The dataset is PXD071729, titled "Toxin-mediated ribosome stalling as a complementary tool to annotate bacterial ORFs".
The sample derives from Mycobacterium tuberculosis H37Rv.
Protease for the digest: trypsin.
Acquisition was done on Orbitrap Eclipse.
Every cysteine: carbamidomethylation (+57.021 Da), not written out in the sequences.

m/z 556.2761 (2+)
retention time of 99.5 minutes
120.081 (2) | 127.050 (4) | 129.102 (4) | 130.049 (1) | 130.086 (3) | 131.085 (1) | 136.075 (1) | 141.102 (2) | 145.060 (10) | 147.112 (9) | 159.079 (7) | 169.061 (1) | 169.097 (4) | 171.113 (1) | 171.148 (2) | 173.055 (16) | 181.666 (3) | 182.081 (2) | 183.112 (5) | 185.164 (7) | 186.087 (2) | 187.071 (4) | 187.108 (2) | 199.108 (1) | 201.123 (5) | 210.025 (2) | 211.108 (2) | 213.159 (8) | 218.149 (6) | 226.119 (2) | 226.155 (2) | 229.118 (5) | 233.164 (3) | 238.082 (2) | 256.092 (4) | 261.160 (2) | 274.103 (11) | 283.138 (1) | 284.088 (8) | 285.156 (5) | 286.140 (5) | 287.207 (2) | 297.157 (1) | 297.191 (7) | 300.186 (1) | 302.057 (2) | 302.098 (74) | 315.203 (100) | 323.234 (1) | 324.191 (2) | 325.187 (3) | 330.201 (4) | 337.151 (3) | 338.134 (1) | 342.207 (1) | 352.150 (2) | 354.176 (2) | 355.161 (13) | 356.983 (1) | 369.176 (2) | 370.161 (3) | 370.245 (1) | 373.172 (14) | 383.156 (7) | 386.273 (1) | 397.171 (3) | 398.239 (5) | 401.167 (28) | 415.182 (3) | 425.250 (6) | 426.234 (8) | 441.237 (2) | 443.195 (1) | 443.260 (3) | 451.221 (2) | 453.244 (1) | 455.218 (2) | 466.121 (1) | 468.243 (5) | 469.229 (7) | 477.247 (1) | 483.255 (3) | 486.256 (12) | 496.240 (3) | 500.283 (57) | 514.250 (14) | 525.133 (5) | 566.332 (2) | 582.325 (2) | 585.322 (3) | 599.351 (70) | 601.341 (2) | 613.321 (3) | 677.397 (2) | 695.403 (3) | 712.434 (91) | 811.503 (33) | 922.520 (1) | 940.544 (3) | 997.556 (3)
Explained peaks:
- immonium Y, 136.075
- a2, 159.079
- b2-H2O, 169.061
- b2, 187.071
- a3, 274.103
- b3-H2O, 284.088
- b3, 302.098
- b4-H2O, 397.171
- b4, 415.182
- a5, 486.256
- b5-H2O, 496.240
- b5, 514.250
Leading candidate: AN[Deamidated]DLVPYYR (prob. 0.75); or none of these (prob. 0.25)
Precursor neutral mass: 1110.538 Da